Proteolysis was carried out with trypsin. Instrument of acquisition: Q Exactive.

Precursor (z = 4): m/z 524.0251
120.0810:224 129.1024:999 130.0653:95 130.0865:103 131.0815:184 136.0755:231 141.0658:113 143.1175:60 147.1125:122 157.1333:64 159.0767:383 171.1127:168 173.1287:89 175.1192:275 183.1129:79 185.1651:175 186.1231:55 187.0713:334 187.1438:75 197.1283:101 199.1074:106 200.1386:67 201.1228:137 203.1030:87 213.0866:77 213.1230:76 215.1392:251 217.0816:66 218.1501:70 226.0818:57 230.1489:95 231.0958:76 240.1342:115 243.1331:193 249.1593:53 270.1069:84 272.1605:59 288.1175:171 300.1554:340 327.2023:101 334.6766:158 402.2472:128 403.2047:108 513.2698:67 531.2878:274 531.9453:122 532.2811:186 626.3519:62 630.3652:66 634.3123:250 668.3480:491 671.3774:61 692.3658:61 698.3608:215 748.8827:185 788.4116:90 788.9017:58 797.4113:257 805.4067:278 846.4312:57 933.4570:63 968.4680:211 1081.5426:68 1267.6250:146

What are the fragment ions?
131.0815 = a2, 136.0755 = imm(Y), 141.0658 = b2-H2O, 159.0767 = b2, 171.1127 = int. PT-CO, 175.1192 = y1, 186.1231 = int. KG, 187.0713 = int. GE, 197.1283 = int. VP, 199.1074 = int. PT, 215.1392 = int. EL-CO, 230.1489 = int. TK, 243.1331 = int. EL, 270.1069 = b3-H2O, 288.1175 = b3, 300.1554 = int. GEL, 327.2023 = int. PTK, 334.6766 = y5++, 402.2472 = y3, 403.2047 = y6++, 513.2698 = int. PTKGE, 531.2878 = y4, 531.9453 = y13+++, 532.2811 = y8-H2O++, 626.3519 = int. PTKGEI, 634.3123 = y10++, 668.3480 = y5, 698.3608 = precursor+++, 748.8827 = y12++, 788.4116 = y13-H2O++, 788.9017 = y13-NH3++, 797.4113 = y13++, 805.4067 = y6, 846.4312 = b15++, 968.4680 = y7, 1081.5426 = y8, 1267.6250 = y10

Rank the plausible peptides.
TGELVPTKGEIYHHENIR - confident, 99%

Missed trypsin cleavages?
The enzyme failed to cut after K8, giving a count of 1.